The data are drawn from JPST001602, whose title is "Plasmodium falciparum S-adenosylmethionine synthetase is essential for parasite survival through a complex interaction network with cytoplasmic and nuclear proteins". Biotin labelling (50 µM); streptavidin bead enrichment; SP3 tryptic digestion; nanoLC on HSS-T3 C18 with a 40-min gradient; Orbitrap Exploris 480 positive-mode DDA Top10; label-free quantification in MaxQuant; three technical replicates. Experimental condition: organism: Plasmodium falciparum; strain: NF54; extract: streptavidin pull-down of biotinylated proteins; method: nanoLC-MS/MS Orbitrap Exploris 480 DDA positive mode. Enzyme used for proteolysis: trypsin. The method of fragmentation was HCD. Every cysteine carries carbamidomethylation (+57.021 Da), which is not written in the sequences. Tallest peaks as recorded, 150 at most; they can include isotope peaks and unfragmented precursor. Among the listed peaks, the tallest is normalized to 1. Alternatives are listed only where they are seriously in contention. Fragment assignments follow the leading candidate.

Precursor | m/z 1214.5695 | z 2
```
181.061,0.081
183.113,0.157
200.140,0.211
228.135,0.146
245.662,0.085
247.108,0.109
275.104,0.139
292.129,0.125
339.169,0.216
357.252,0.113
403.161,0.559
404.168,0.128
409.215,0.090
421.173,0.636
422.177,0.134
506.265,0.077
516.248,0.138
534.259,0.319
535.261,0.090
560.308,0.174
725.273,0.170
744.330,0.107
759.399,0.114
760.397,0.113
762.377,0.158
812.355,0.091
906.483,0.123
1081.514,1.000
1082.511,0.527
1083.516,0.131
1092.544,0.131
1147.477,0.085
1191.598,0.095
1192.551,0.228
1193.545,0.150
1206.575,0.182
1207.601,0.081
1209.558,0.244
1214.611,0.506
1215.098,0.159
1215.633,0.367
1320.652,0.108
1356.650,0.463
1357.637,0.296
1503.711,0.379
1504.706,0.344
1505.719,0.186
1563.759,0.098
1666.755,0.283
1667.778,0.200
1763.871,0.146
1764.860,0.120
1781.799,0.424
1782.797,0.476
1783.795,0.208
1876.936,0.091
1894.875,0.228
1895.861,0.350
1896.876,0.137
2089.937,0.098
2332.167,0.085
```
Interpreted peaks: 357.252 = y3 | 1081.514 = y9 | 1209.558 = y10 | 1356.650 = y11 | 1503.711 = y12 | 1666.755 = y13 | 1781.799 = y14 | 1894.875 = y15 | 421.173 = b3 | 534.259 = b4 | 762.377 = b6 | 1192.551 = y10-NH3 | 275.104 = b2-H2O | 403.161 = b3-H2O | 516.248 = b4-H2O | 506.265 = a4 | 292.129 = internal-YQ | 725.273 = internal-PNECSH | 404.168 = b3-H2O iso1 | 422.177 = b3 iso1 | 535.261 = b4 iso1 | 1082.511 = y9 iso1 | 1083.516 = y9 iso2 | 1193.545 = y10-NH3 iso1 | 1504.706 = y12 iso1 | 1505.719 = y12 iso2 | 1782.797 = y14 iso1 | 1783.795 = y14 iso2
First choice: EYQIIDYFFQPNECSHPLK - 99%
Mods: only the fixed ones
Molecular formula: C112H158N26O33S
Precursor mass error: +1.6 ppm
Explained intensity: 61%
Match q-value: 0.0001
Measured neutral mass: 2427.124 Da